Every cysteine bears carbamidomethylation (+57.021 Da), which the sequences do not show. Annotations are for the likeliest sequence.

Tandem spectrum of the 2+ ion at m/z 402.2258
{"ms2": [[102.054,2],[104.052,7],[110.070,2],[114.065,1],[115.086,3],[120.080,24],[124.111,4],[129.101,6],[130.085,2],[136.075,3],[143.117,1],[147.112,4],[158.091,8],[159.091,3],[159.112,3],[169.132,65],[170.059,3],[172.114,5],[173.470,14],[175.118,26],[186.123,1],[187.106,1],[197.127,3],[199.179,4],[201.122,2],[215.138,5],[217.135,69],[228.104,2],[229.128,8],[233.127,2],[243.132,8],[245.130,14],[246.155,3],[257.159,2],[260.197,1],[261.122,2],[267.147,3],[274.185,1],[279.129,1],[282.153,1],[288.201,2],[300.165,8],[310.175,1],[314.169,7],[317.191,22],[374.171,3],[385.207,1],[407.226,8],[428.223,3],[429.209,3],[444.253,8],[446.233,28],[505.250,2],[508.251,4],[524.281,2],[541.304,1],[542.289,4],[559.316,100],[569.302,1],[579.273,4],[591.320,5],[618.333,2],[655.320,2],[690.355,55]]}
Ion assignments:
m/z 175.118: y1 +R
m/z 246.155: y2 +A
m/z 317.191: y3 +A
m/z 446.233: y4 +E
m/z 559.316: y5 +L
m/z 690.355: y6 +M
m/z 245.130: b2 +IM
m/z 158.091: y1-NH3
m/z 229.128: y2-NH3
m/z 300.165: y3-NH3
m/z 428.223: y4-H2O
m/z 429.209: y4-NH3
m/z 541.304: y5-H2O
m/z 542.289: y5-NH3
m/z 217.135: a2
m/z 215.138: int. LE-CO
m/z 243.132: int. LE
m/z 314.169: int. LEA
m/z 374.171: int. MLE
m/z 385.207: int. LEAA
m/z 102.054: immonium E
m/z 104.052: immonium M
Putative peptide: IMLEAAR (confidence 99%)
Modified residues: none
Chemical formula: C34H62N10O10S
Calculated mass: 802.4371 Da
Error: -0.1 ppm
Intensity explained: 65%
Bonds covered: 6 of 6
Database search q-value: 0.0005
Neutral mass: 802.437 Da

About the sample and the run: Origin (species): Labeo rohita. Experimental condition: material: intestine tissue; treatment: vehicle (PBS injection); time: 48 hours post infection. The digestion used trypsin. The measurements used Orbitrap Fusion as the mass spectrometer and HCD for fragmentation.